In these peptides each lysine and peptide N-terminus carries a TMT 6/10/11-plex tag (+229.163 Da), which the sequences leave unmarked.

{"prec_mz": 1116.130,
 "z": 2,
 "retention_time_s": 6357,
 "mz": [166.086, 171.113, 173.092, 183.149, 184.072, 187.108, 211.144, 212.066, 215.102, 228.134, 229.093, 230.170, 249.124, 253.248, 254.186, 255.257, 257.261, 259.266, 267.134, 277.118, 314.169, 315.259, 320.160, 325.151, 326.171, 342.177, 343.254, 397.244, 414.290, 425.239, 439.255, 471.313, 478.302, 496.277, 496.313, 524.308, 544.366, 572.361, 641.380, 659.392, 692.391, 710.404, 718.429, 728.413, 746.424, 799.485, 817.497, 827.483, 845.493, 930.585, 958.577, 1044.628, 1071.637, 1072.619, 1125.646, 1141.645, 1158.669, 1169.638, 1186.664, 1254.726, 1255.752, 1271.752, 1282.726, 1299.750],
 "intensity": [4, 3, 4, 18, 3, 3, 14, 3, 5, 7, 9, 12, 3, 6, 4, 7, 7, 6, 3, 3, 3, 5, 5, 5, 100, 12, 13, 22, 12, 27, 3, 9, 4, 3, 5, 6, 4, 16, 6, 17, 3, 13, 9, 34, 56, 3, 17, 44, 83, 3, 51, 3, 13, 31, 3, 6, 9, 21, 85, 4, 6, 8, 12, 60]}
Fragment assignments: 166.09 = y1 +F | 267.13 = y2 +T | 343.25 = b1 +L | 414.29 = b2 +A | 471.31 = b3 +G | 572.36 = b4 +T | 659.39 = b5 +S | 746.42 = b6 +S | 845.49 = b7 +V | 958.58 = b8 +I | 1072.62 = b9 +N | 1186.66 = b10 +N | 1299.75 = b11 +L | 249.12 = y2-H2O | 320.16 = y3-H2O | 641.38 = b5-H2O | 728.41 = b6-H2O | 827.48 = b7-H2O | 1169.64 = b10-NH3 | 1282.73 = b11-NH3 | 315.26 = a1 | 544.37 = a4 | 718.43 = a6 | 817.50 = a7 | 930.59 = a8 | 1044.63 = a9 | 1158.67 = a10 | 1271.75 = a11 | 171.11 = int(VA) | 173.09 = int(AT) | 183.15 = int(LP-CO) | 187.11 = int(SV) | 211.14 = int(LP) | 215.10 = int(DV) | 228.13 = int(IN) | 229.09 = int(NN) | 314.17 = int(DVV) | 326.17 = int(PLD) | 342.18 = int(INN) | 425.24 = int(PLDV) | 439.26 = int(LPLD) | 524.31 = int(PLDVV) | 230.17 = tag ion
Proposed sequence: LAGTSSVINNLPLDVVAATF (confidence 99%)
Chemical formula: C98[13C]4H168N23[15N]O31; Cleavages seen: 13 of 19; Neutral mass: 2230.245 Da; Peptide ends: one end was not made by the enzyme; Order taken from the database: P12-A18

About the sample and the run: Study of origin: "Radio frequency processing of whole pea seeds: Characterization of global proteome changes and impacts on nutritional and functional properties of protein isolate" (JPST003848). The sample was prepared from Lathyrus oleraceus subsp. oleraceus. Sample details: material: seed protein isolate. The digesting enzyme was trypsin. The instrument used was Q Exactive.